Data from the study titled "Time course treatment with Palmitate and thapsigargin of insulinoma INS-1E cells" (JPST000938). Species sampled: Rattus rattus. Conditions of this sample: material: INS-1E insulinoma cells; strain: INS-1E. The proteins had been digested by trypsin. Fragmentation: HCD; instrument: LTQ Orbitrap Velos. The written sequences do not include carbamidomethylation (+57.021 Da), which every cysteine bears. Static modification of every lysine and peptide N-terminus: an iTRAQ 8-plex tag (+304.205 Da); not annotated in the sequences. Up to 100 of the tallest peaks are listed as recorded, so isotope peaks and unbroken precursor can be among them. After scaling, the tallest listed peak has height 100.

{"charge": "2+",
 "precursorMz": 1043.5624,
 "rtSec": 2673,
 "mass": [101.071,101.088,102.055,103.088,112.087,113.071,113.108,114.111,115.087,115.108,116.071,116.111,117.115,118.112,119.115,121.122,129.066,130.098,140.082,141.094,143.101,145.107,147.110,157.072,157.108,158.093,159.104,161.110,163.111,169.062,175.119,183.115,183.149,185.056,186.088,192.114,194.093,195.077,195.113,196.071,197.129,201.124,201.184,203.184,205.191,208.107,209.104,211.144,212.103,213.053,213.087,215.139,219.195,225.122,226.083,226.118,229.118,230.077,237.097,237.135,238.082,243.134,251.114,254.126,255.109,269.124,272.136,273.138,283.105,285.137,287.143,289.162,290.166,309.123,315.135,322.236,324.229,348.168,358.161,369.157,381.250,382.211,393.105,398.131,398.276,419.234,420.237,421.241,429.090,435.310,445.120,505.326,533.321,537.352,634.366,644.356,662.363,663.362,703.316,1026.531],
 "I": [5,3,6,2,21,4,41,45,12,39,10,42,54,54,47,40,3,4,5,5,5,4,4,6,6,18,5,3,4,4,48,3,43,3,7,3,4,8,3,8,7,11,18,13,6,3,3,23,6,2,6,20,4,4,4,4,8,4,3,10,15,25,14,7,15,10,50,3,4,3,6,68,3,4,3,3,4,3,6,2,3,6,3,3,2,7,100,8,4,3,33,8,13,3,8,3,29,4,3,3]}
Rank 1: DLEIERPILGQNDNR, 0.99
Modified residues: only the fixed ones
Theoretical neutral mass: 2085.1121 Da
Mass error: -0.9 ppm
Cleavages seen: 7 of 14
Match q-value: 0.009
Marked peaks: immonium Q (101.071); immonium E (102.055); immonium R-NH3 (112.087); reporter (113.108); reporter (114.111); reporter (115.108); reporter (116.111); reporter (117.115); reporter (118.112); reporter (119.115); reporter (121.122); y1-H2O (157.108); y1-NH3 (158.093); y1 (175.119); y2-NH3 (272.136); y2-NH3+i (273.138); y2 (289.162); y2+i (290.166); PIL internal (324.229); PILG internal (381.250); b1 (420.237); b1+i (421.241); a2 (505.326); b2 (533.321); a3 (634.366); b3-H2O (644.356); b3 (662.363); b3+i (663.362); y6 (703.316); y9 (1026.531)